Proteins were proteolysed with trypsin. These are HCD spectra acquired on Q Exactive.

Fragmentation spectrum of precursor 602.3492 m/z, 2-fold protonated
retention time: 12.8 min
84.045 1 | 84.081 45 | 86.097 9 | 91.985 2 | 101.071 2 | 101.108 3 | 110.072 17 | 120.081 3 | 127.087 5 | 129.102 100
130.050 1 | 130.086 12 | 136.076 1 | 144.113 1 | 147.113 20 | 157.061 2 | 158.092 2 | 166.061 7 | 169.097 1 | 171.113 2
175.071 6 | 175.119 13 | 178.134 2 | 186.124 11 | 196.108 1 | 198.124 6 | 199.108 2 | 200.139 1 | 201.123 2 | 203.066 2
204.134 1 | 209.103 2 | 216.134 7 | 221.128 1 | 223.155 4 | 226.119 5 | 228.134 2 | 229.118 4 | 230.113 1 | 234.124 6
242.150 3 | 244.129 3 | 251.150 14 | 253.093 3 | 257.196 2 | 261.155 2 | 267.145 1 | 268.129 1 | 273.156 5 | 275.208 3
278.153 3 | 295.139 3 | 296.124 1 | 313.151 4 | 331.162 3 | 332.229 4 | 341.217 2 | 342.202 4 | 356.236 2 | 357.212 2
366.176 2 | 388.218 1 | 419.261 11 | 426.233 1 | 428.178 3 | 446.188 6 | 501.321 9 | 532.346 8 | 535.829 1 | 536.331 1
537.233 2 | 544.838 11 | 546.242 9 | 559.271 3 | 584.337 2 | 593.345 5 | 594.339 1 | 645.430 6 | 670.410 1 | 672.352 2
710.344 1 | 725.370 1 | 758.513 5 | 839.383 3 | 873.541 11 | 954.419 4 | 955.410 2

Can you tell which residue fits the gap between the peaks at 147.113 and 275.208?
A difference of 128.095 is observed; it matches lysine (K), residue mass 128.095.

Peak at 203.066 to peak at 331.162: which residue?
The observed gap, 128.096, agrees with the residue mass of lysine (K), 128.095.

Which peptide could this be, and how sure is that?
DSKDLLLSGKK
Match probability: 90%

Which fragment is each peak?
84.08: imm K-NH3 | 86.10: imm L/I | 101.11: imm K | 129.10: y1-H2O+ | 130.09: y1-NH3+ | 147.11: y1+ | 175.07: a2+ | 203.07: b2+ | 257.20: y2-H2O+ | 273.16: int. SGK | 275.21: y2+ | 313.15: b3-H2O+ | 331.16: b3+ | 332.23: y3+ | 342.20: int. DLL | 357.21: int. KDL | 419.26: y4+ | 428.18: b4-H2O+ | 446.19: b4+ | 501.32: y9++ | 532.35: y5+ | 535.83: y10-H2O++ | 536.33: y10-H2O++ M+1 | 544.84: y10++ | 559.27: b5+ | 593.35: precursor-H2O++ | 645.43: y6+ | 672.35: b6+ | 758.51: y7+ | 873.54: y8+

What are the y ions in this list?
y1, y2, y3, y4, y5, y6, y7, y8, y9 and y10.

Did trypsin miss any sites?
2 missed: after K3 and K10.